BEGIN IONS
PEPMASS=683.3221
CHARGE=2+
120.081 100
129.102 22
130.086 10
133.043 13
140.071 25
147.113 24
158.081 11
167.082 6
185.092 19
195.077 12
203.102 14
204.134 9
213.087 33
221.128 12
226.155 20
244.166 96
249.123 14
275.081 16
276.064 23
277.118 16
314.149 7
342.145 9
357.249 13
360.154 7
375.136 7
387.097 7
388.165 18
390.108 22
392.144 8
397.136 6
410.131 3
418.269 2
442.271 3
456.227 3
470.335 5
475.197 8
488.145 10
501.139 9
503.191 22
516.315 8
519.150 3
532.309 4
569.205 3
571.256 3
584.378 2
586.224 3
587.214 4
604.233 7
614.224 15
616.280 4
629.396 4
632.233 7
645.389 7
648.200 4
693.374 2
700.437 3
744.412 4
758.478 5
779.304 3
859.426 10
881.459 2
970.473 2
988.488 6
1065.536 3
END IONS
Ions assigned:
147.11	y1+ +K
244.17	y2+ +P
357.25	y3+ +L
470.34	y4+ +L
584.38	y5+ +N
744.41	y6+ +C[Carbamidomethyl]
859.43	y7+ +D
988.49	y8+ +E
129.10	y1-H2O+
130.09	y1-NH3+
226.16	y2-H2O+
970.47	y8-H2O+
213.09	b2-H2O+
360.15	b3-H2O+
604.23	b5-H2O+
203.10	a2+
221.13	int. TF-CO
249.12	int. TF
275.08	int. C[Carbamidomethyl]N
276.06	int. DC[Carbamidomethyl]
277.12	int. FE
388.17	int. C[Carbamidomethyl]NL
390.11	int. DC[Carbamidomethyl]N
392.14	int. FED
503.19	int. DC[Carbamidomethyl]NL
519.15	int. EDC[Carbamidomethyl]N
120.08	Imm-F
133.04	Imm-C(cam)
Rank 1: ETFEDC[Carbamidomethyl]NLLPK
Confidence in the match: 0.99
Could also be: none
Mods: carbamidomethylation on C6
Formula: C59H92N14O21S
Order not shown by the fragments: E1-F3

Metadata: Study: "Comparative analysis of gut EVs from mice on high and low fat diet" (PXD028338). In terms of species, the sample is from Mus musculus. Small intestine cultured overnight in EV-depleted RPMI; EVs isolated from the conditioned medium by differential ultracentrifugation and sucrose cushion; FASP trypsin digestion; nano-LC C18 Orbitrap positive-mode data-dependent top-15 HCD MS/MS. The enzyme used for digestion was trypsin. MS/MS acquired on Q Exactive HF.